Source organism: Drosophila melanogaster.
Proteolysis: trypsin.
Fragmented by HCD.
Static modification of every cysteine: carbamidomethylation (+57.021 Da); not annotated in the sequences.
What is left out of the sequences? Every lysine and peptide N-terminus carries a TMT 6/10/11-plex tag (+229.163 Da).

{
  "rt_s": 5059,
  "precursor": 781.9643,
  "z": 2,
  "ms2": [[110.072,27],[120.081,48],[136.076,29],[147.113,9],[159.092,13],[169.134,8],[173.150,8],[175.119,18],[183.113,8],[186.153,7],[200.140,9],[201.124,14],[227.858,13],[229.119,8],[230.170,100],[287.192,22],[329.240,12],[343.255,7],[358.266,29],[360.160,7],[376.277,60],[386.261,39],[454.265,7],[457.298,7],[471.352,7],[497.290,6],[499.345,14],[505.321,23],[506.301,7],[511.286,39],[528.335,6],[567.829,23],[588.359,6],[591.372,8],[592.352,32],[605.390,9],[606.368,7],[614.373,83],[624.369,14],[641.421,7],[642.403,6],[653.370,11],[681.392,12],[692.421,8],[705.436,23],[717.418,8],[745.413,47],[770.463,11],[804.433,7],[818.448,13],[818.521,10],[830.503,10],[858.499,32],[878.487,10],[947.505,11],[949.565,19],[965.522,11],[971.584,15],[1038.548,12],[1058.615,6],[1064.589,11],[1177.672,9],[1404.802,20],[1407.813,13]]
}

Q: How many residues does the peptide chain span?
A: Residues: 10.

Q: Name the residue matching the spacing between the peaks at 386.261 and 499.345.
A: The peaks are 113.084 apart, matching leucine or isoleucine (L/I) with residue mass 113.084.

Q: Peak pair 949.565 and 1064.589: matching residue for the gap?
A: A difference of 115.024 is observed; it matches aspartate (D), residue mass 115.027.

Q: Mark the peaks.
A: 183.113 is internal IS-H2O; 201.124 is internal IS; 229.119 is internal ID; 230.170 is cleaved tag; 287.192 is b1+; 358.266 is a2+; 360.160 is internal IDM; 376.277 is y1+; 386.261 is b2+; 471.352 is a3+; 499.345 is b3+; 505.321 is y2+; 592.352 is y3+; 614.373 is b4+; 705.436 is y4+; 717.418 is a5+; 745.413 is b5+; 818.521 is y5+; 830.503 is a6+; 858.499 is b6+; 949.565 is y6+; 971.584 is b7+; 1058.615 is b8+; 1064.589 is y7+; 1177.672 is y8+

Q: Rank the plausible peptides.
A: GVIDMIISEK (0.99)